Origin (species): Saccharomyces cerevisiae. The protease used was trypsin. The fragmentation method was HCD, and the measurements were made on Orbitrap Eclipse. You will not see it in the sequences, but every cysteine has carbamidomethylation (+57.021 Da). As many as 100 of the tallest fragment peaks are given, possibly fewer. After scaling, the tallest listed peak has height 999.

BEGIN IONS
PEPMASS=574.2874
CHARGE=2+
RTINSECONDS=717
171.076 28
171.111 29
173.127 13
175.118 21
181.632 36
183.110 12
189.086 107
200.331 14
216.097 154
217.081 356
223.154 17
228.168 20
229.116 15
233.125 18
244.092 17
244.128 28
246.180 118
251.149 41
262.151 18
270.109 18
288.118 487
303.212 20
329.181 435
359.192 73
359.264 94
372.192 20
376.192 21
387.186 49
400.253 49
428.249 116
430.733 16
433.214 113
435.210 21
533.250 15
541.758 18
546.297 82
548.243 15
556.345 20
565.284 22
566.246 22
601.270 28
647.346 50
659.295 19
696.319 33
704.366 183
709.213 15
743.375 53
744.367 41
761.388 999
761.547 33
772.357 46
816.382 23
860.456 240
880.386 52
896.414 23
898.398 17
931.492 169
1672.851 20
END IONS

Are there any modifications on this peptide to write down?
None to report.

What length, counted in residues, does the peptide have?
Residues: 12.

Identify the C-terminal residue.
The residue is arginine (R).

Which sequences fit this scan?
SEAVGGTIGNSR - high, 99%

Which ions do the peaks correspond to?
internal AV = 171.111, y1 = 175.118, a2 = 189.086, internal GGT = 216.097, b2 = 217.081, y2 = 262.151, b3-H2O = 270.109, b3 = 288.118, internal GGTI = 329.181, a4 = 359.192, y8-H2O 2+ = 372.192, y3 = 376.192, b4 = 387.186, y9 2+ = 430.733, y4 = 433.214, y5 = 546.297, precursor-H2O 2+ = 565.284, y6 = 647.346, y7 = 704.366, y8-H2O = 743.375, y8-NH3 = 744.367, y8 = 761.388, y9 = 860.456, y10 = 931.492

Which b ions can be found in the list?
b2, b3 and b4.

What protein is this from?
Vacuolar fusion protein CCZ1 (CCZ1, P38273), residues 398 to 409.

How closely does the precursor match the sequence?
Using the theoretical m/z of 574.2887, one obtains an error of -2.3 ppm.

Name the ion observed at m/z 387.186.
The peak at m/z 387.186 comes from b4, that is, the first 4 residues (SEAV), charge 1+.